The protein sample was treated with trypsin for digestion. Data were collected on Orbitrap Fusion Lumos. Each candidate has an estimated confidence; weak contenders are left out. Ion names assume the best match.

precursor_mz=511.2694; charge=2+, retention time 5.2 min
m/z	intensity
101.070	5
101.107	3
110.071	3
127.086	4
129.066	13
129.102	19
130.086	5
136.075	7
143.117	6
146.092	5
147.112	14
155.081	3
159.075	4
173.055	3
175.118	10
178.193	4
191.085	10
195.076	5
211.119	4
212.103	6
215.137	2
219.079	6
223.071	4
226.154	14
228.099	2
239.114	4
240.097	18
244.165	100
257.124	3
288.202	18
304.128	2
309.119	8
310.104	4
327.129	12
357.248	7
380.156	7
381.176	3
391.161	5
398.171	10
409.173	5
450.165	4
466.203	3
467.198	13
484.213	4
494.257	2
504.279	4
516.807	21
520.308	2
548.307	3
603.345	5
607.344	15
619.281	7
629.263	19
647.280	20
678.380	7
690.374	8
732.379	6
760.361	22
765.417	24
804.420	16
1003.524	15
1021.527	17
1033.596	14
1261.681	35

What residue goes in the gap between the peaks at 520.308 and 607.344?
Peak-to-peak difference 87.036; matches serine (S), residue mass 87.032.

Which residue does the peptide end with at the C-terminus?
K, that is, lysine.

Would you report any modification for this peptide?
Negative.

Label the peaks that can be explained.
101.07 [a1]; 101.11 [imm K]; 129.10 [y1-H2O]; 130.09 [y1-NH3]; 136.08 [imm Y]; 147.11 [y1]; 159.08 [internal SA]; 226.15 [y2-H2O]; 239.11 [b2-H2O]; 240.10 [b2-NH3]; 244.17 [y2]; 257.12 [b2]; 327.13 [b3-NH3]; 357.25 [y3]; 409.17 [internal SASY]; 484.21 [b5-H2O]; 520.31 [y4]; 607.34 [y5]; 647.28 [b6-H2O]; 678.38 [y6]; 760.36 [b7-H2O]; 765.42 [y7]; 1021.53 [precursor]

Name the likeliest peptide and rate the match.
QQSASYIPK
Certainty: 99%

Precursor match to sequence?
Theory gives m/z 511.2693; the error is then +0.2 ppm.